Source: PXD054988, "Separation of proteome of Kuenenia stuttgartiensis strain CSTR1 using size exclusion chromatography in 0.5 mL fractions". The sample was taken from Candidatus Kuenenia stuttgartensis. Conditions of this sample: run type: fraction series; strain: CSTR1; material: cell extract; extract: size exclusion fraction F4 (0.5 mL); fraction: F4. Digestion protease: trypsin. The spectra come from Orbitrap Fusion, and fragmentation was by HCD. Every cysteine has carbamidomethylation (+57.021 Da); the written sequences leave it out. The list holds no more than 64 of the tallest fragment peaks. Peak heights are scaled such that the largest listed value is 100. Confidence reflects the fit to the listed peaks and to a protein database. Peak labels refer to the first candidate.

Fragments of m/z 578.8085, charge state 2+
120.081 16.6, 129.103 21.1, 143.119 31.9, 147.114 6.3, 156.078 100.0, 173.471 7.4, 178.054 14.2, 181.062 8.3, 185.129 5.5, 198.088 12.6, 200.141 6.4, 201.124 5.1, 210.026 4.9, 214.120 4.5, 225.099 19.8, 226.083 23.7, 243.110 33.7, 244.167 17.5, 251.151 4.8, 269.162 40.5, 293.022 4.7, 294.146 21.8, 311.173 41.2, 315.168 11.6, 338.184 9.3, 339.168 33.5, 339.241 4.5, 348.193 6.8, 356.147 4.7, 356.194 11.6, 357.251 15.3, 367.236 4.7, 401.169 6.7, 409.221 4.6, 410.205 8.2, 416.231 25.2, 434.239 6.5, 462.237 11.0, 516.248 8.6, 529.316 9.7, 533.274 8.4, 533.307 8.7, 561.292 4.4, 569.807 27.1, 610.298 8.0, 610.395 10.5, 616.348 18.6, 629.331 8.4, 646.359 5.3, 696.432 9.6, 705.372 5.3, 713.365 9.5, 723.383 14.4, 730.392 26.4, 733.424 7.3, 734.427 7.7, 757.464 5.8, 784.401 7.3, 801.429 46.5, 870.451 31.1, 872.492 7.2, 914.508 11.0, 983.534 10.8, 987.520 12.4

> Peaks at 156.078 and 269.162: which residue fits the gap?
Measured gap 113.084 versus residue mass 113.084: a match to leucine or isoleucine (L/I).

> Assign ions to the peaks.
y1 at 156.078, y2 at 269.162, y3 at 416.231, y4 at 529.316, y5 at 616.348, y6 at 730.392, y7 at 801.429, y8 at 914.508, b2 at 243.110, b3 at 356.194, y2-H2O at 251.151, y6-NH3 at 713.365, y7-NH3 at 784.401, b2-H2O at 225.099, b2-NH3 at 226.083, b3-H2O at 338.184, b3-NH3 at 339.168, b4-H2O at 409.221, b4-NH3 at 410.205, b6-H2O at 610.298, b7-H2O at 723.383, b8-H2O at 870.451, b9-H2O at 983.534, p-H2O^2 at 569.807, int IA at 185.129, int SL at 201.124, int NSL at 315.168, int SLF at 348.193, int NSLF at 462.237, F immonium at 120.081

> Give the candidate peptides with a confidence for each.
QNIANSLFIH
Posterior probability: 0.99
Alternatives: n/a

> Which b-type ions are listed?
b2 and b3.

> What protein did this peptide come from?
50S ribosomal protein L17 (rplQ, Q1Q167, Kuenenia stuttgartiensis), residues 22 to 31.